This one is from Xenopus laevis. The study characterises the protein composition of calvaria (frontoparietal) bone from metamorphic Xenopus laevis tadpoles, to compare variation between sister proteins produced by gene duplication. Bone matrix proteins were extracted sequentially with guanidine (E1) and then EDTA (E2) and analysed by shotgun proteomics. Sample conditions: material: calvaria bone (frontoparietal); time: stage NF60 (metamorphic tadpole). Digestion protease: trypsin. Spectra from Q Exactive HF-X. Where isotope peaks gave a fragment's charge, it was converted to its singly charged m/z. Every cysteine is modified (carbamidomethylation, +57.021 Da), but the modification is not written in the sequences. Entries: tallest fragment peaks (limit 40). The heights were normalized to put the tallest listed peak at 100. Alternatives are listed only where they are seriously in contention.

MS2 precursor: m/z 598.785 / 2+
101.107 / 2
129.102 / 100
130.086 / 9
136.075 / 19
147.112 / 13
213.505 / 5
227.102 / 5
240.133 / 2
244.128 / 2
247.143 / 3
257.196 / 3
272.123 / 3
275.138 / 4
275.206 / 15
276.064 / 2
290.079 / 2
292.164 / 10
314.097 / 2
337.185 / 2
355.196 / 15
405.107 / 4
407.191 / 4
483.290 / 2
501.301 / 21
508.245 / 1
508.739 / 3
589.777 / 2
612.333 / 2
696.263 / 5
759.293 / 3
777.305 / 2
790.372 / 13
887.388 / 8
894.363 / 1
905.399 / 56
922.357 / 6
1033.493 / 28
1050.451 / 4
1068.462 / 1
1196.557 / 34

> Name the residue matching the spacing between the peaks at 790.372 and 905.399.
The interval measures 115.027 and matches aspartate (D), residue mass 115.027.

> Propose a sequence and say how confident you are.
YKDCEPEKK
Conf.: very high, 99%
Alternative assignments: n/a

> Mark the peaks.
147.11 [y1+], 275.21 [y2+], 501.30 [y4+], 790.37 [y6+], 905.40 [y7+], 1033.49 [y8+], 292.16 [b2+], 407.19 [b3+], 696.26 [b5+], 922.36 [b7+], 1050.45 [b8+], 129.10 [y1-H2O+], 130.09 [y1-NH3+], 257.20 [y2-H2O+], 483.29 [y4-H2O+], 612.33 [y5-H2O+], 887.39 [y7-H2O+], 508.25 [y8-H2O++], 508.74 [y8-NH3++], 275.14 [b2-NH3+], 894.36 [a7+], 589.78 [precursor-H2O++], 1196.56 [precursor+], 227.10 [internal EP], 244.13 [internal KD], 276.06 [internal DC], 290.08 [internal CE], 337.19 [internal PEK-H2O], 355.20 [internal PEK], 405.11 [internal DCE], 101.11 [imm K], 136.08 [imm Y]

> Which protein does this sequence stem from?
Prothrombin (LOC443652, Q6GNK4), residues 93 to 101 (not unique: other genes encoding it, 2).